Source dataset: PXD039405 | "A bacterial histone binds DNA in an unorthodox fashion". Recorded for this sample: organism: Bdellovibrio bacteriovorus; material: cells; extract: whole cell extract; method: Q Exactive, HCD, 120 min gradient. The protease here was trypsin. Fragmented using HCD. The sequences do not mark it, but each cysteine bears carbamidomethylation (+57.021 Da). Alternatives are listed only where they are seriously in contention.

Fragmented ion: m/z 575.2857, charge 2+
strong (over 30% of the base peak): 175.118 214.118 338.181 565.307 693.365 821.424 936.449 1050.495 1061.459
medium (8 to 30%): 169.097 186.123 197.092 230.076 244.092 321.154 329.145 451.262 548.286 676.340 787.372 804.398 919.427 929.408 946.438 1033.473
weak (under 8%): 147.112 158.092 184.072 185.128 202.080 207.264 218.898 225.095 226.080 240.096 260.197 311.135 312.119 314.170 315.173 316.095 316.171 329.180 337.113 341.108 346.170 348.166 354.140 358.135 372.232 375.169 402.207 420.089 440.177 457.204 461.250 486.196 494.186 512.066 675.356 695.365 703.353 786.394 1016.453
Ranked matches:
1. VNDQQNIYR - secure, 99%
PTMs: none | Molecular formula: C48H76N16O17 | Matched intensity: 79% | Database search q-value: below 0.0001 | Source protein: LysM domain-containing protein (B9G79_06905, A0A1Z3N772) | Position in protein: 364-372 | Organism: Bdellovibrio bacteriovorus | Measured neutral mass: 1148.557 Da
Explained peaks: [(158.09, "y1-NH3"), (175.12, "y1"), (186.12, "a2"), (197.09, "b2-NH3"), (202.08, "internal ND-CO"), (214.12, "b2"), (230.08, "internal ND"), (244.09, "internal DQ"), (311.14, "b3-H2O"), (312.12, "b3-NH3"), (321.15, "y2-NH3"), (329.15, "b3"), (338.18, "y2"), (358.14, "internal NDQ"), (440.18, "b4-NH3"), (451.26, "y3"), (457.20, "b4"), (486.20, "internal NDQQ"), (548.29, "y4-NH3"), (565.31, "y4"), (676.34, "y5-NH3"), (693.37, "y5"), (804.40, "y6-NH3"), (821.42, "y6"), (919.43, "y7-NH3"), (936.45, "y7"), (1033.47, "y8-NH3"), (1050.50, "y8")]